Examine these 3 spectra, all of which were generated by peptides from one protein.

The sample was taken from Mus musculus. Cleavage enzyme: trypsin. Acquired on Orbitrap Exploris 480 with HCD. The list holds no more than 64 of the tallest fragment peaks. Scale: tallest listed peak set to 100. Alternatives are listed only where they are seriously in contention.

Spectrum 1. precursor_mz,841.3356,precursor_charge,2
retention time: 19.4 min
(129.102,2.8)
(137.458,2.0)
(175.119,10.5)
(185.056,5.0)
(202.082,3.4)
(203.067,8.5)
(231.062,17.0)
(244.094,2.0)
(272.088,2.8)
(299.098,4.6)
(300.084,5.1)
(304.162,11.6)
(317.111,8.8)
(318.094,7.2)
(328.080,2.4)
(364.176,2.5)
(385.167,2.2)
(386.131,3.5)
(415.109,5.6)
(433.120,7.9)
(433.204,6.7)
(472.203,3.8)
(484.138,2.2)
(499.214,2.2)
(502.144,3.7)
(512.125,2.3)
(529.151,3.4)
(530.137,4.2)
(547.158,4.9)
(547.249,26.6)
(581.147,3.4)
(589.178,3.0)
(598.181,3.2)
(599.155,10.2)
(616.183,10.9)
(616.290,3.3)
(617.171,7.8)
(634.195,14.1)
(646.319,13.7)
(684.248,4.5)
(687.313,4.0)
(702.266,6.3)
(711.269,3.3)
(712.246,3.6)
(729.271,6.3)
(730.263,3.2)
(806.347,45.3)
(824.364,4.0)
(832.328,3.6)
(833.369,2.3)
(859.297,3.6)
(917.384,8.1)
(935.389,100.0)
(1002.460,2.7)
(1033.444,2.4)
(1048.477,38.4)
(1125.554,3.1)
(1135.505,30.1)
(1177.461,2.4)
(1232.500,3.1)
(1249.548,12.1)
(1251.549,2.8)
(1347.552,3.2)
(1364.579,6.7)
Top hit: DDSDNSIEC(+57.02)VNEER
Confidence: 0.99
Identified fragments:
ion	m/z
y(1) +R	175.12
y(2) +E	304.16
y(3) +E	433.20
y(4) +N	547.25
y(5) +V	646.32
y(6) +C(+57.02)	806.35
y(7) +E	935.39
y(8) +I	1048.48
y(9) +S	1135.51
y(10) +N	1249.55
y(11) +D	1364.58
b(2) +DD	231.06
b(3) +S	318.09
b(4) +D	433.12
b(6) +NS	634.20
y(7)-H2O	917.38
y(11)-NH3	1347.55
b(3)-H2O	300.08
b(4)-H2O	415.11
b(5)-H2O	529.15
b(5)-NH3	530.14
b(6)-H2O	616.18
b(6)-NH3	617.17
b(7)-H2O	729.27
b(8)-NH3	859.30
a(2)	203.07
p-H2O++	832.33
internal NS	202.08
internal NE	244.09
internal SDN-H2O	299.10
internal SDN	317.11
internal VNEE	472.20

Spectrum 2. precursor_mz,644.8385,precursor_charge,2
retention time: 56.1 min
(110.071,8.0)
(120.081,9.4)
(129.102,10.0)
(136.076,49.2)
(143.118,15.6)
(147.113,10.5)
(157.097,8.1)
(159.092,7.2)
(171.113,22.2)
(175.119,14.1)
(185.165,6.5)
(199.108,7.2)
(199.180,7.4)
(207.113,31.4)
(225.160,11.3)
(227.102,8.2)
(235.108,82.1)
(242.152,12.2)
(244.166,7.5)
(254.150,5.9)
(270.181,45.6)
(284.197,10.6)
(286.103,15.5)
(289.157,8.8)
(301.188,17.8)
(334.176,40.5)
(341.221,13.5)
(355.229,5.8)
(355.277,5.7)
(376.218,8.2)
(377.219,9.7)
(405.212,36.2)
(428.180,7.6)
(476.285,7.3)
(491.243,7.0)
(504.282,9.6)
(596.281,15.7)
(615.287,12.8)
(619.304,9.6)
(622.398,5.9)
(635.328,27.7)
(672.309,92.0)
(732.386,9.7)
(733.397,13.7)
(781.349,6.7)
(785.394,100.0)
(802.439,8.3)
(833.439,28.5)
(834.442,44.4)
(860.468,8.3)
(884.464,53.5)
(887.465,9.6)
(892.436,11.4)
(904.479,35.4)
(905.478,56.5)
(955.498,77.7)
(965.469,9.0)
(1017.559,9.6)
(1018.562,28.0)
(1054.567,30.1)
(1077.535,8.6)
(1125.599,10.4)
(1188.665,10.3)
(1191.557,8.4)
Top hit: YAVAVLGYYNR
Confidence: 0.99
Identified fragments:
ion	m/z
y(1) +R	175.12
y(4) +YYN	615.29
y(5) +G	672.31
y(6) +L	785.39
y(7) +V	884.46
y(8) +A	955.50
y(9) +V	1054.57
y(10) +A	1125.60
b(2) +YA	235.11
b(3) +V	334.18
b(4) +A	405.21
b(5) +V	504.28
a(2)	207.11
a(4)	377.22
a(5)	476.29
internal AV-CO	143.12
internal AV	171.11
internal AVA	242.15
internal AVL	284.20
internal AVAV	341.22
Y immonium	136.08
Apparently also in the isolation window: VGLLATLQDTQK/2 at m/z 643.87, with y(1) 147.11, b(2) 157.10, b(3) 270.18, y(3) 376.22, y(4) 491.24, y(5) 619.30, y(6) 732.39, y(7) 833.44, y(9) 1017.56

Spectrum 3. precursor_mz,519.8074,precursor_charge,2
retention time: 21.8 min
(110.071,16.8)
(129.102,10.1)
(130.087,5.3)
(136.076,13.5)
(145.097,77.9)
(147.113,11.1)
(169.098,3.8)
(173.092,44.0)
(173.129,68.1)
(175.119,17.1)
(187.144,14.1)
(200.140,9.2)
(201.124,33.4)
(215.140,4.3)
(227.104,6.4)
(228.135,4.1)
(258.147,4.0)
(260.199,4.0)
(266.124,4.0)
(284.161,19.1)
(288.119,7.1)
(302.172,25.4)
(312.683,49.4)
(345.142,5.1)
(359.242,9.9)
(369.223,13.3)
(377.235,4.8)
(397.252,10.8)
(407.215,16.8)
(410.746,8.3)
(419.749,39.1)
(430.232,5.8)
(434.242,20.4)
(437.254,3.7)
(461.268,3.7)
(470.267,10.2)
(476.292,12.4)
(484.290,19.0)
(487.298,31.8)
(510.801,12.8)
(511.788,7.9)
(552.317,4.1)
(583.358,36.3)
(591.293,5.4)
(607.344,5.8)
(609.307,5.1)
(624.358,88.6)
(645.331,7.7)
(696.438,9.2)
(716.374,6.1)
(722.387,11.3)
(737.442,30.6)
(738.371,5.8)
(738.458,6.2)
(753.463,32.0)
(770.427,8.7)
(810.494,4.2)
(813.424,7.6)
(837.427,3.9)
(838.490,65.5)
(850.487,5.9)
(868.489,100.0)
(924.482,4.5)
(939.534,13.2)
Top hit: SLTIHQALR
Confidence: 0.99
Identified fragments:
ion	m/z
y(1) +R	175.12
y(3) +AL	359.24
y(4) +Q	487.30
y(5) +H	624.36
y(5)++	312.68
y(6) +I	737.44
y(6)++	369.22
y(7) +T	838.49
y(7)++	419.75
y(8)++ +L	476.29
b(2) +SL	201.12
b(3) +T	302.17
b(5) +IH	552.32
y(4)-NH3	470.27
y(7)-H2O++	410.75
b(3)-H2O	284.16
a(2)	173.13
p-H2O++	510.80
internal LT-CO	187.14
internal LT	215.14
internal HQ	266.12
H immonium	110.07
Apparently also in the isolation window: TADGIVSHLK/2 at m/z 520.79, with y(1) 147.11, b(2) 173.09, y(2) 260.20, b(3) 288.12, b(4) 345.14, y(4) 484.29, y(5) 583.36, y(6) 696.44, y(7) 753.46, y(8) 868.49

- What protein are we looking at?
  Integrin alpha-11 (Itga11, P61622).

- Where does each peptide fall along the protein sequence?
  YAVAVLGYYNR (295-305), SLTIHQALR (464-472), DDSDNSIECVNEER (873-886).

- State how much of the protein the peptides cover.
  34 of 1188 residues, which is 3%.